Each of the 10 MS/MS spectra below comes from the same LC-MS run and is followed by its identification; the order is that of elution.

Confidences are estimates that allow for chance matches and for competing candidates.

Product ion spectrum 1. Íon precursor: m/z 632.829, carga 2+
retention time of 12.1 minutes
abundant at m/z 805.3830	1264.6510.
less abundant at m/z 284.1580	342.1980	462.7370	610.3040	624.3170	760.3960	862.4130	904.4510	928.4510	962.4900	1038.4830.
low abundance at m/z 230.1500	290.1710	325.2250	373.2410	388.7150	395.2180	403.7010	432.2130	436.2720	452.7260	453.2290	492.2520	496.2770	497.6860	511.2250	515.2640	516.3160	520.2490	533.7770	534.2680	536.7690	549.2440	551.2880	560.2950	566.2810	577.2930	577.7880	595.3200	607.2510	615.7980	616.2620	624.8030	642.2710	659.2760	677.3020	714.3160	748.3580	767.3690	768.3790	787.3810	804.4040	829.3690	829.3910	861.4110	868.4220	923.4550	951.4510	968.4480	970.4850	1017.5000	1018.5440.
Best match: LLDYDENVRK, 0.90
Fragment annotation:
parent	1264.6510
parent-NH3++	624.3170
y8	1038.4830
y6	760.3960
b3	342.1980
y4	516.3160
y7	923.4550
y7-H2O++	453.2290
y8-NH3++	511.2250

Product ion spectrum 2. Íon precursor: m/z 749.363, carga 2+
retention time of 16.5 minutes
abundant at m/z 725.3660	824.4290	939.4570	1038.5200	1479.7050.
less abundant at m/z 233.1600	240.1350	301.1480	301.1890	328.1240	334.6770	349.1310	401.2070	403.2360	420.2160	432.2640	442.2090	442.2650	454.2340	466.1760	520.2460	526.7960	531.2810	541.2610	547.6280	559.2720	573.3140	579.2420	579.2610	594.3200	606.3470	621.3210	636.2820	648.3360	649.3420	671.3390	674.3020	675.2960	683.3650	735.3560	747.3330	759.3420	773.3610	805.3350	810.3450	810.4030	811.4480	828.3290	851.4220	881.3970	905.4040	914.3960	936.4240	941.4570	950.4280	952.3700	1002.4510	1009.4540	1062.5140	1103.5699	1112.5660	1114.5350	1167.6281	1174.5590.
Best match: SDEKVDVMYGNIK, 0.99
Fragment annotation:
y9	1038.5200
y6	725.3660
y8	939.4570
y7	824.4290
b5	559.2720
y5	594.3200
y11++	648.3360
b7	773.3610
b5-H2O	541.2610
b6	674.3020
internal-MYGN	466.1760
internal-KVDV	442.2650

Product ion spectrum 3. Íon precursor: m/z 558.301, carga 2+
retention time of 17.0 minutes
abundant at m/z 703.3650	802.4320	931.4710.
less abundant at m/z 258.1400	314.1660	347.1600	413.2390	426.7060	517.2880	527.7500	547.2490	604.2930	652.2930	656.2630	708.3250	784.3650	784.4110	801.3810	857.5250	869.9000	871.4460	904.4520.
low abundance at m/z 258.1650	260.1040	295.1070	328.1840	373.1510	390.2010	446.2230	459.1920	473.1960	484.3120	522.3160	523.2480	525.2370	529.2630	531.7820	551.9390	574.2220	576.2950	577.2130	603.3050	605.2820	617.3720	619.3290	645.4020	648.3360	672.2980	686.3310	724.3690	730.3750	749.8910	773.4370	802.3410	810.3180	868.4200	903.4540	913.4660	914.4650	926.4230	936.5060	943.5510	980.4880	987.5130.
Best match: AIEVVDVDQK, 0.99
Fragment annotation:
y6	703.3650
y8	931.4710
y7	802.4320
y5	604.2930
b3	314.1660
b4	413.2390
y7-H2O	784.4110
y2-NH3	258.1400
y8-H2O isotope	914.4650
y8-H2O	913.4660
y3	390.2010
internal-EVV	328.1840
y6-NH3	686.3310

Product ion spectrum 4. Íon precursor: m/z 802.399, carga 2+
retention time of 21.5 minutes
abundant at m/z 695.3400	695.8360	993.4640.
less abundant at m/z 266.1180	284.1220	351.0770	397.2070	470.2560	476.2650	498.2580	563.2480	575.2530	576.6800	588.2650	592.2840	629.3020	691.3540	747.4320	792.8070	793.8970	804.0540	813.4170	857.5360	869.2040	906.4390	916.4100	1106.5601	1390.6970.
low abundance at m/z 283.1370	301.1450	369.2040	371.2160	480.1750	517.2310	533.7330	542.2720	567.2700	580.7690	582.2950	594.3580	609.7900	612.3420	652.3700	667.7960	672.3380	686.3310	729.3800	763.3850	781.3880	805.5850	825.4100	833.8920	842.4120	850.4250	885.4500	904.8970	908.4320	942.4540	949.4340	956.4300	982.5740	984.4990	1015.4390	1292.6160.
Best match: LTPDAISGSAVNMEAK, 0.99
Fragment annotation:
y10	993.4640
y14++ isotope	695.8360
y14++	695.3400
y9	906.4390
y5	592.2840
y11	1106.5601
y5-NH3	575.2530
internal-PDAI	397.2070
b5	498.2580
parent-NH3++	793.8970
y6	691.3540
b9	842.4120
y14-H2O++	686.3310
y13	1292.6160

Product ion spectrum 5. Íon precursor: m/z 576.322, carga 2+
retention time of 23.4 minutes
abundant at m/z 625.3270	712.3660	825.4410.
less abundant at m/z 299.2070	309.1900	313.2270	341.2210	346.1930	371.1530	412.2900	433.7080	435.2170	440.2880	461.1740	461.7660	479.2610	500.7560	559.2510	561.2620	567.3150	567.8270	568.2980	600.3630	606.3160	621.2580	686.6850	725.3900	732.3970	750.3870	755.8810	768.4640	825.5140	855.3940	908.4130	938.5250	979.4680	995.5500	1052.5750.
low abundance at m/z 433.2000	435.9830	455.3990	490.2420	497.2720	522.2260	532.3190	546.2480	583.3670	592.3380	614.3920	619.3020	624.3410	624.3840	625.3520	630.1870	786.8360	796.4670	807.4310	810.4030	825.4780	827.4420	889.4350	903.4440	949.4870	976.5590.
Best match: VGGILSTSVYR, 0.99
Fragment annotation:
y7	825.4410
y6	712.3660
y5	625.3270
a5	412.2900
y10	1052.5750
y8	938.5250
y9	995.5500
parent-H2O++	567.3150
b4-H2O	309.1900
b5	440.2880
b9-H2O	796.4670
y7-H2O	807.4310

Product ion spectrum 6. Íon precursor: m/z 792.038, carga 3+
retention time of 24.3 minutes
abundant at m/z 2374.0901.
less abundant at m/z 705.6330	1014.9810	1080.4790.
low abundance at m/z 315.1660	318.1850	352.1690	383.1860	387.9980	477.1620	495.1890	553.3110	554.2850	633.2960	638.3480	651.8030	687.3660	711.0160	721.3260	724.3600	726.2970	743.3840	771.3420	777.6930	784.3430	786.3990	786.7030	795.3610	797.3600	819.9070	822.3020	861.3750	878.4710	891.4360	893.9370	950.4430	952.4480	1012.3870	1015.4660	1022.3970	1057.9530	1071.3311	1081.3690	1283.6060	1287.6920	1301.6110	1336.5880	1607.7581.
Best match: TLMEDEPEKYQSHFSEYIK, 0.90
Fragment annotation:
parent	2374.0901
y17++	1080.4790
b17++	1057.9530
y15++	950.4430
y6	786.3990
y10-H2O	1283.6060
y10	1301.6110
a3	318.1850

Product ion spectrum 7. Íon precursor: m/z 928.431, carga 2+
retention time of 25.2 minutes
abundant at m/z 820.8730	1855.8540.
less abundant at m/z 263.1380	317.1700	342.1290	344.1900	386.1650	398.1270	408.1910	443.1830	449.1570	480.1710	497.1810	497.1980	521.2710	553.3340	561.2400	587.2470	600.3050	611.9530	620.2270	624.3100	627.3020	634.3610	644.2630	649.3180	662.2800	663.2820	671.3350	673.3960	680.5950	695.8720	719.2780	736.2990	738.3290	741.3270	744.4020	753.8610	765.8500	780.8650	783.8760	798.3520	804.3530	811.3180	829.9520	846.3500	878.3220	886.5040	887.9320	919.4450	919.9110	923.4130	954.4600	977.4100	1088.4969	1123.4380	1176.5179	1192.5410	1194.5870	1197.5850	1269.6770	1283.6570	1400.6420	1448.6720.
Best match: VGNDEFGQEM(+15.99)VLLM(+15.99)NK, 0.90
Fragment annotation:
parent	1855.8540
y10	1194.5870
y5	634.3610
y4	521.2710
y3	408.1910
b5-H2O	497.1980
b6	662.2800
y11++	671.3350
b4	386.1650
b10	1123.4380
b13	1448.6720
b6-H2O	644.2630
parent-NH3++	919.9110

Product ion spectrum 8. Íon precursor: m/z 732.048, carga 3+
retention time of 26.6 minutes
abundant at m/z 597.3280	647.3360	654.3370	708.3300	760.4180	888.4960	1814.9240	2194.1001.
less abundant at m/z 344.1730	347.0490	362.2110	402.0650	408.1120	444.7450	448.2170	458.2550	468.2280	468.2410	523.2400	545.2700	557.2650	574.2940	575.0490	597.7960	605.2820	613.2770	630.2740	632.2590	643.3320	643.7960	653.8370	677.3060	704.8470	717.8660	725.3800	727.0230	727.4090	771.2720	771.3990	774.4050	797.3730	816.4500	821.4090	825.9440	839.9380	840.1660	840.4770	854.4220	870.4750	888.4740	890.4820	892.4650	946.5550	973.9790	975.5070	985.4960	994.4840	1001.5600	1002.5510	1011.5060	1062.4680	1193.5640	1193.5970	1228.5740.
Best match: SKSNQYPSTSLIQIEGVNTK, 0.90
Fragment annotation:
y7	760.4180
b17-H2O	1814.9240
b6	708.3300
y6	647.3360
b12++ isotope	654.3370
b13++	717.8660
b12++	653.8370
y8	888.4740
b14++	774.4050
y15-H2O++	816.4500
b10-H2O	1062.4680
b18++	973.9790
y8-H2O	870.4750
b5	545.2700
b11	1193.5640
y8++	444.7450
y9	1001.5600

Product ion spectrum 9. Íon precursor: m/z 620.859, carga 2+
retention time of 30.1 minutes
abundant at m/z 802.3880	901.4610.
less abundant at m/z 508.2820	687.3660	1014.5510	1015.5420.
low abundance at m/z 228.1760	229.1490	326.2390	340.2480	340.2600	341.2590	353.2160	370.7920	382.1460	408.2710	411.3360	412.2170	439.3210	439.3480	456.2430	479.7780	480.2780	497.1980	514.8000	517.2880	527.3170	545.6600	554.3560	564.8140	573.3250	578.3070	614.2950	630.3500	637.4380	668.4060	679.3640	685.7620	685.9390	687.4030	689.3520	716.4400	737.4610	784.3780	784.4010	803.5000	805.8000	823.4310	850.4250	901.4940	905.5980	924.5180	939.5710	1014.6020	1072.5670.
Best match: LLLVDGGPISEK, 0.99
Fragment annotation:
y8	802.3880
y9	901.4610
y7	687.3660
y10	1014.5510
b5	554.3560
y8-H2O	784.3780
b3	340.2600
a4	411.3360
y6	630.3500
b4	439.3210
b7	668.4060
y5	573.3250

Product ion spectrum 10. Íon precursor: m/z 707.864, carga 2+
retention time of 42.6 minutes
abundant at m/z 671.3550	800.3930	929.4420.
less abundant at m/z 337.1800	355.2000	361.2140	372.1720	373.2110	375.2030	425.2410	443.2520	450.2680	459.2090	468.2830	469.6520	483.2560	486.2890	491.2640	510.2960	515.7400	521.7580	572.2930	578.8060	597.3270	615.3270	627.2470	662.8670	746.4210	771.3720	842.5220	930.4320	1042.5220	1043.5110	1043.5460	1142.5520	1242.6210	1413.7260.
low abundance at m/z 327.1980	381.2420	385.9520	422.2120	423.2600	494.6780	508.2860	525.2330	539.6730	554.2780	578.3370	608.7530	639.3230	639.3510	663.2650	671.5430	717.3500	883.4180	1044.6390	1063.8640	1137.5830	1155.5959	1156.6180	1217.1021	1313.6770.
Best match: TASLLEEYFSVR, 0.99
From protein: Eukaryotic translation initiation factor-like (LOC107771688, A0A1S3Y3A2)
Fragment annotation:
y6	800.3930
y5	671.3550
y7	929.4420
y8	1042.5220
b5	486.2890
y3	361.2140
b5-H2O	468.2830
b6-H2O	597.3270
internal-LEE	372.1720
b6	615.3270
y8++	521.7580
y4-NH3	491.2640
b4-H2O	355.2000
y10	1242.6210
b4	373.2110
internal-SLLE	443.2520
y4	508.2860
y9-H2O	1137.5830
y11	1313.6770
y9	1155.5959

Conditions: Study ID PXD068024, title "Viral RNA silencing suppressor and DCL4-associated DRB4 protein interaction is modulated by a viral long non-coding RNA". Biological source: Nicotiana benthamiana. Conditions of this sample: material: leaf; treatment: TurboID-EYFP-p14 (bait); extract: streptavidin enrichment of biotinylated proteins; dose: 200 µM biotin; time: 40 h post-infiltration plus 6 h biotin; method: timsTOF Pro 2, DDA. The proteins had been digested by trypsin.